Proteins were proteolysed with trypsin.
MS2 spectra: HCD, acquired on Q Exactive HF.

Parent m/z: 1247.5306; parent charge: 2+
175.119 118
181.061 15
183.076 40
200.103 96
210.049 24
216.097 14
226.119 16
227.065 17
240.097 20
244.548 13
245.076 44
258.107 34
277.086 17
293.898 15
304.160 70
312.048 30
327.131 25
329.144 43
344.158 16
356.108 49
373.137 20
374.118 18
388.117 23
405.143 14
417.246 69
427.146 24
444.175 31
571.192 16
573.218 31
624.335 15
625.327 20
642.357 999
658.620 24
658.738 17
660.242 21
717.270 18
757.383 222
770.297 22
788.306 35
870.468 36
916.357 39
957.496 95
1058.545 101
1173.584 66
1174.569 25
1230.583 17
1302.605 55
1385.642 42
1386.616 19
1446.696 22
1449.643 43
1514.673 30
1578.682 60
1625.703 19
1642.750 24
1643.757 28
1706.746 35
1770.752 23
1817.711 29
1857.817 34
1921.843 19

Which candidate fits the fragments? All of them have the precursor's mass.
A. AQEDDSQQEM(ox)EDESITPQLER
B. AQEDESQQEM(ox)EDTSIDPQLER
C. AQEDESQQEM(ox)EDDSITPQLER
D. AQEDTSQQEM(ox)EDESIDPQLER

Choose B, AQEDESQQEM(ox)EDTSIDPQLER. How many b and y ions match? 7 for A, 21 for B, 18 for C and 10 for D.

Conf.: very strong, 99%
What each peak is:
175.119 y1
183.076 b2-NH3
200.103 b2
216.097 internal-SQ
226.119 internal-PQ
227.065 internal-ED-H2O
240.097 internal-QE-H2O
245.076 internal-ED
258.107 internal-QE
277.086 internal-EM(ox)
304.160 y2
329.144 b3
344.158 internal-SQQ
356.108 internal-EDE-H2O
373.137 internal-QED
374.118 internal-EDE
405.143 internal-QEM(ox)
417.246 y3
427.146 b4-NH3
444.175 b4
573.218 b5
624.335 y5-H2O
625.327 y5-NH3
642.357 y5
660.242 b6
757.383 y6
770.297 b7-H2O
788.306 b7
870.468 y7
916.357 b8
957.496 y8
1058.545 y9
1173.584 y10
1302.605 y11
1449.643 y12
1578.682 y13
1642.750 y14-CH4SO
1643.757 y14-CH4SO 13C
1706.746 y14
1921.843 y16